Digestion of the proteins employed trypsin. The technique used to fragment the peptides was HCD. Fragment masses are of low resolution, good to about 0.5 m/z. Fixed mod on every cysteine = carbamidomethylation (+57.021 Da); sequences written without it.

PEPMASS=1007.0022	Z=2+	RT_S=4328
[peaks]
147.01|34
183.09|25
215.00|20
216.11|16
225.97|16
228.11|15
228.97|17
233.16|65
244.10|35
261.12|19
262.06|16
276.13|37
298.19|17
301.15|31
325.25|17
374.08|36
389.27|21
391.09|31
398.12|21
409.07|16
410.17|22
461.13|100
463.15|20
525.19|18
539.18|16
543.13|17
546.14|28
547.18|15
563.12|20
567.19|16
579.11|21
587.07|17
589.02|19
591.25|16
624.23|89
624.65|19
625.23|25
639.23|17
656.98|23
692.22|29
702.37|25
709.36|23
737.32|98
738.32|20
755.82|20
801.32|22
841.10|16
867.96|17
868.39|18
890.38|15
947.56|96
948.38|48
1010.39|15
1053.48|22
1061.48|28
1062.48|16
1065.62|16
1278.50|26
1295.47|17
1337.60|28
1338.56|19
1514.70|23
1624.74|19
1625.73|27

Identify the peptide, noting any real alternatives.
* LFQDGDFENPILYSGAVK (prob. 0.99)

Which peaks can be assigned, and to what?
y1 147.01 | y4 374.08 | y5 461.13 | y6 624.23 | y7 737.32 | y9 947.56 | y10 1061.48 | y12 1337.60 | y14^2 755.82 | y15 1624.74 | b2 261.12 | y2-H2O 228.11 | y2-NH3 228.97 | y16-H2O^2 867.96 | b5-H2O 543.13 | a2 233.16 | y7 isotope 738.32 | y9 isotope 948.38 | y10 isotope 1062.48 | y12 isotope 1338.56

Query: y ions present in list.
y1, y4, y5, y6, y7, y9, y10, y12, y14 and y15.